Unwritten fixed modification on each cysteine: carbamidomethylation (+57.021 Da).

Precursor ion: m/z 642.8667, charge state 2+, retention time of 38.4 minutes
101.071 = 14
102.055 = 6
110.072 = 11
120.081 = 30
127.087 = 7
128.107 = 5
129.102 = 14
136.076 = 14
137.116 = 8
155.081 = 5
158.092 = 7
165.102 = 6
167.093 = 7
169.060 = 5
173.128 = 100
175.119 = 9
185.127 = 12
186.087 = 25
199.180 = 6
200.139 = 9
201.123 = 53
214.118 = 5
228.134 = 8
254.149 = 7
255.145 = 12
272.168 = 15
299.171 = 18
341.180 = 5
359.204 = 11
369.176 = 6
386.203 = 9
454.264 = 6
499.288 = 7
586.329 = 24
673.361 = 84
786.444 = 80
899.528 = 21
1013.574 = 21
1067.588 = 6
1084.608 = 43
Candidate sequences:
1) TVANLLSGK[+42.0106]SPR | 0.90
Calculated monoisotopic mass: 1283.7197 Da
Mass error: -0.7 ppm
Matched intensity: 75%
Cleavages seen: 8 of 11
Protein match: Treacle protein (TCOF1, Q13428)
Organism: Homo sapiens
Interpreted peaks: 175.119 is y1, 272.168 is y2, 359.204 is y3, 586.329 is y5, 673.361 is y6, 786.444 is y7, 899.528 is y8, 1084.608 is y10, 201.123 is b2, 386.203 is b4, 499.288 is b5, 158.092 is y1-NH3, 255.145 is y2-NH3, 1067.588 is y10-NH3, 254.149 is b3-H2O, 369.176 is b4-NH3, 173.128 is a2, 186.087 is internal AN, 200.139 is internal NL-CO, 228.134 is internal NL, 299.171 is internal ANL

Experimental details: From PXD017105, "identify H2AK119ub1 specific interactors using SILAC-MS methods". Sample species: Homo sapiens. Recorded for this sample: strain: HEK293T; material: nuclear extract pull-down; extract: mononucleosome pull-down, in-gel digest; bait: H2AK119ub1 mononucleosome and unmodified H2A mononucleosome mixed. Proteolysis: trypsin. The instrument was Q Exactive, and the fragmentation method was HCD.